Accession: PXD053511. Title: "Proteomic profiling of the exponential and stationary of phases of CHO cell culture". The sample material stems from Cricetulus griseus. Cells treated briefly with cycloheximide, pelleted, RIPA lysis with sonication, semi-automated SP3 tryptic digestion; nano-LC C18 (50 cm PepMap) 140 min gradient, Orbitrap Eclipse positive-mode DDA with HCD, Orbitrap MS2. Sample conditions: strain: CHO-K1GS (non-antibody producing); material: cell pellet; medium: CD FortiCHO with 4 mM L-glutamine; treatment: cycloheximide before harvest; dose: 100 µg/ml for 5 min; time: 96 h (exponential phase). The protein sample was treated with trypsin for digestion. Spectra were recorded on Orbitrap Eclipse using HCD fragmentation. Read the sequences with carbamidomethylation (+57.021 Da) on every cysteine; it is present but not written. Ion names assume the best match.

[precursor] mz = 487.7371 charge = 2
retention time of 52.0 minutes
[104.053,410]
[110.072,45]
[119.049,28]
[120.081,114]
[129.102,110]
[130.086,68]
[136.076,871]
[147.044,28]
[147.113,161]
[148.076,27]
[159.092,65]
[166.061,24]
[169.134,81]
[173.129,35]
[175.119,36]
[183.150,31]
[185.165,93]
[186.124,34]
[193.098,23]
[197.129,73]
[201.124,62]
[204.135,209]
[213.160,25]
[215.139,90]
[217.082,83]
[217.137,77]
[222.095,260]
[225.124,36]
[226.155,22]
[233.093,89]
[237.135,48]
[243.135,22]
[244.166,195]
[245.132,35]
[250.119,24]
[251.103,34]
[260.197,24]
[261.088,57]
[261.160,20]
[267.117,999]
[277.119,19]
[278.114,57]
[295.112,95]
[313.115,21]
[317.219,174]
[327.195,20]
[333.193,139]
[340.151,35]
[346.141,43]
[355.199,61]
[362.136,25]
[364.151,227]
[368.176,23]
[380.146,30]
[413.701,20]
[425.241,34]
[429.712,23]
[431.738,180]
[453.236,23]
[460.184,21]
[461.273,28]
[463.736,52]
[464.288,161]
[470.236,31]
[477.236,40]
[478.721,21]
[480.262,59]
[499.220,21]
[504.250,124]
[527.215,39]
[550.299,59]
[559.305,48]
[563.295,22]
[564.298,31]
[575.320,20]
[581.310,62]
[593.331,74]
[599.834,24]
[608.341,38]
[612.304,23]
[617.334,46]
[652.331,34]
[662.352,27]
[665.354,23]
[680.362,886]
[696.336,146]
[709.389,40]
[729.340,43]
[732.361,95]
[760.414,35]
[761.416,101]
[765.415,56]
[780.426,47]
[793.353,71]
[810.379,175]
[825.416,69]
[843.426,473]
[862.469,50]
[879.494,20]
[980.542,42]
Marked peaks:
imm(M): 104.053
imm(F): 120.081
y1-H2O: 129.102
y1-NH3: 130.086
imm(Y): 136.076
y1: 147.113
y2-H2O: 186.124
y2: 204.135
int. SE: 217.082
int. YS-H2O: 233.093
int. YS: 251.103
int. FL: 261.160
a2: 267.117
int. EF: 277.119
b2: 295.112
y3: 317.219
int. SEF-H2O: 346.141
int. YSE-H2O: 362.136
int. SEF: 364.151
int. YSE: 380.146
y7-NH3(2+): 413.701
y4: 464.288
int. SEFL: 477.236
int. YSEF: 527.215
y5-H2O: 575.320
y5: 593.331
y6-H2O: 662.352
y6: 680.362
y7-H2O: 825.416
y7: 843.426
Candidate sequences:
- MYSEFLGK: near certain, 99%
Modifications: none; Explained intensity: 59%; Order taken from the database: none